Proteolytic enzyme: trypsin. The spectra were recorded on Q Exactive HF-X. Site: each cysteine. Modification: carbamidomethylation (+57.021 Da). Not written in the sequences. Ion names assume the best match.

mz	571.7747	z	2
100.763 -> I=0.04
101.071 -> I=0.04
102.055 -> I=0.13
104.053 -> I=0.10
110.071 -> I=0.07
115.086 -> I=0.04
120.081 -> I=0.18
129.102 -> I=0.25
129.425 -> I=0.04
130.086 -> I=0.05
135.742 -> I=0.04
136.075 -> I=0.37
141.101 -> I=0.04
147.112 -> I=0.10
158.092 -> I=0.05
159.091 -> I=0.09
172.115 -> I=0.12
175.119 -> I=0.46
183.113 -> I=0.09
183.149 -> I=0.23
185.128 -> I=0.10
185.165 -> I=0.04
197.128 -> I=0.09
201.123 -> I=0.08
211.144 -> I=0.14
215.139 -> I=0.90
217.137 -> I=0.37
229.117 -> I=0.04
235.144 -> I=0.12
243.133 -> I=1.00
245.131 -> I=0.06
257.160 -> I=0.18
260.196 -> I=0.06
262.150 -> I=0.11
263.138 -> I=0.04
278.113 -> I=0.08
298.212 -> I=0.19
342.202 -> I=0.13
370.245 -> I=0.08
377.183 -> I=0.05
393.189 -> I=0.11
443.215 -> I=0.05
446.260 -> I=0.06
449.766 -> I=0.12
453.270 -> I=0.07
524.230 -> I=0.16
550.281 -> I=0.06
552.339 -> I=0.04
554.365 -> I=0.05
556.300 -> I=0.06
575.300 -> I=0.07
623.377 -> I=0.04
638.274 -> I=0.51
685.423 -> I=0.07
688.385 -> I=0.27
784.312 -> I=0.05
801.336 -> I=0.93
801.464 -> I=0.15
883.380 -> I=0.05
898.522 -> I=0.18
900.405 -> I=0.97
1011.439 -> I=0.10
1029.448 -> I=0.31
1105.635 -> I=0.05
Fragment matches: y(1) at 175.119, y(2) at 262.150, y(3) at 393.189, y(4) at 524.230, y(5) at 638.274, y(6) at 801.336, y(7) at 900.405, y(8) at 1029.448, b(2) at 243.133, b(3) at 342.202, y(1)-NH3 at 158.092, y(6)-NH3 at 784.312, y(7)-NH3 at 883.380, y(8)-H2O at 1011.439, a(2) at 215.139, internal EV-CO at 201.123, internal EV at 229.117, internal VY-CO at 235.144, internal VY at 263.138, internal YN at 278.113, internal VYN at 377.183, imm. E at 102.055, imm. M at 104.053, imm. Y at 136.075
Candidate peptides:
#1 LEVYNMMSR [very likely]
Modifications: none | Formula: C48H79N13O15S2 | Calculated mass: 1141.5260 Da | Share of listed intensity explained: 63% | Backbone bonds with an ion: 8 of 8 | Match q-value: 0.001 | Order taken from the database: none